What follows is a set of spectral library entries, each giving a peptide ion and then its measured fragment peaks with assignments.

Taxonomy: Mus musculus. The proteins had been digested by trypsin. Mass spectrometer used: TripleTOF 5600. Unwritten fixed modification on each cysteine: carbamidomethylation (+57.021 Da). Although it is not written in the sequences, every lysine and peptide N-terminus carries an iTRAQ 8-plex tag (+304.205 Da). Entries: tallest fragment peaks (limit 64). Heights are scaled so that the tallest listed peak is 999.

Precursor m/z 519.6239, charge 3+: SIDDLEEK
102.054	48	Imm-E
129.102	32	?
130.085	28	?
136.075	32	?
139.084	20	?
141.097	55	?
143.101	88	?
145.098	44	?
145.108	63	?
147.108	44	?
149.115	25	?
158.080	20	?
159.105	19	?
160.087	170	?
161.110	24	?
162.092	36	?
163.107	23	?
171.057	33	?
173.129	28	?
183.112	21	?
187.126	32	?
188.149	20	?
195.073	19	?
201.122	69	internal-ID-CO
201.181	299	?
203.184	87	?
205.189	56	?
215.122	40	?
219.193	188	?
221.194	49	?
223.200	36	?
229.116	41	internal-ID
231.063	28	internal-DD
243.133	25	internal-LE
258.147	35	?
298.158	38	?
305.207	37	?
305.212	62	cleaved tag
344.162	33	?
362.235	28	?
364.250	28	a1
374.230	188	?
392.241	246	b1
451.316	272	y1
452.329	20	?
468.269	21	?
477.330	42	a2
487.320	45	b2-H2O
505.320	49	?
505.337	43	b2
533.320	25	?
562.350	105	y2-H2O
580.359	221	y2
620.355	202	b3
673.376	24	?
691.390	67	y3-H2O
709.403	98	y3
717.371	56	b4-H2O
734.381	52	?
735.383	999	b4
820.484	20	?
848.458	137	b5
848.493	29	?
977.502	59	b6
Assignment confidence: 0.99

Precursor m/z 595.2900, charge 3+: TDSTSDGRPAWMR
112.088	101	Imm-R-NH3
130.067	87	?
132.078	80	?
141.092	83	?
141.105	66	?
143.101	132	?
145.101	111	?
147.110	98	?
158.079	104	?
158.091	159	y1-NH3
159.092	224	Imm-W
160.088	999	?
162.095	272	?
163.109	125	?
166.102	81	?
169.098	127	?
175.118	376	y1
189.087	91	internal-ST
197.103	212	?
201.181	186	?
203.184	141	?
214.130	93	internal-GR
219.192	108	?
221.193	78	?
289.132	140	y2-NH3
305.213	72	cleaved tag
306.165	69	?
313.188	69	?
317.203	87	?
321.213	100	?
355.176	173	internal-PAW
388.244	137	?
406.258	89	b1
418.290	73	?
451.316	62	?
475.205	66	y3-NH3
492.237	128	y3
521.282	375	b2
523.313	134	?
562.775	59	b8^2
563.273	167	y4
568.294	59	?
590.297	77	?
608.317	128	b3
643.305	107	y5-NH3
660.325	888	y5
660.334	76	?
671.327	122	?
699.335	77	?
717.337	113	?
717.355	95	?
813.427	92	?
856.419	203	y7-NH3
873.448	678	y7
911.416	153	b6
911.440	125	?
971.434	81	?
1058.481	132	y9-NH3
1263.587	290	y11
1323.554	71	?
1477.722	86	?
1479.656	221	?
1637.762	130	?
1640.753	62	?
Assignment confidence: 0.99

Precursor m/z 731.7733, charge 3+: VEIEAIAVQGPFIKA
141.094	92	?
143.099	131	?
145.101	95	?
145.112	50	?
147.108	74	?
155.080	101	internal-GP
160.087	74	?
161.107	59	?
201.183	284	?
203.184	106	?
217.131	116	?
219.192	199	?
221.194	74	?
243.133	54	internal-EI
245.128	74	internal-PF
255.086	145	?
257.093	829	?
259.092	201	?
259.102	83	?
266.111	67	?
300.118	62	?
304.222	62	?
305.210	130	?
370.177	92	?
371.189	49	?
388.223	81	?
404.277	331	b1
413.193	67	?
434.248	51	?
451.318	175	?
522.353	240	y2
533.321	447	b2
580.364	99	?
613.242	83	?
635.439	131	y3
646.385	65	?
646.405	225	b3
646.425	74	?
659.363	54	?
775.446	707	b4
775.491	53	?
782.502	64	y4
828.477	58	b5-H2O
846.482	103	?
846.489	999	b5
847.507	89	?
847.540	65	?
879.565	171	y5
902.523	55	?
936.562	188	?
936.598	109	y6
937.582	52	?
959.553	195	?
959.584	128	b6
1030.586	106	?
1030.611	341	b7
1047.628	76	y7-NH3
1064.656	71	y7
1129.681	112	b8
1405.806	62	?
1497.900	68	?
1709.971	59	?
1711.989	62	?
1884.810	67	?
Assignment confidence: 0.99

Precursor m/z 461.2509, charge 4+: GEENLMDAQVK
102.054	74	Imm-E
104.051	94	Imm-M
129.100	54	?
141.092	43	?
141.101	58	?
143.099	113	?
145.098	47	?
145.107	91	?
147.108	93	?
158.080	43	?
159.075	134	internal-DA-CO
160.087	259	?
162.093	96	?
169.133	50	?
171.058	53	?
183.111	104	?
187.071	111	internal-DA
188.150	41	?
200.104	56	internal-AQ
200.138	83	?
201.182	434	?
203.181	165	?
205.189	72	?
215.121	77	?
219.078	58	internal-MD-CO
219.193	298	?
221.193	106	?
223.200	62	?
226.080	57	internal-EN-H2O
233.130	51	?
241.079	44	?
244.093	61	internal-EN
247.074	183	internal-MD
294.145	88	?
305.208	141	?
305.209	134	?
315.130	66	internal-DAQ
318.111	77	internal-MDA
321.208	41	?
360.156	54	internal-LMD
362.232	365	b1
424.227	52	?
451.318	922	y1
463.279	152	a2
491.275	513	b2
550.386	398	y2
592.322	77	a3
602.308	43	b3-H2O
620.321	324	b3
620.347	50	?
661.418	134	y3-NH3
706.357	57	?
706.380	49	?
716.358	90	b4-H2O
717.335	97	b4-NH3
734.361	999	b4
734.380	151	?
819.451	64	a5
829.445	52	b5-H2O
830.430	54	b5-NH3
847.421	82	?
847.447	246	b5
864.510	53	y5
1076.473	42	b7-NH3
Assignment confidence: 0.99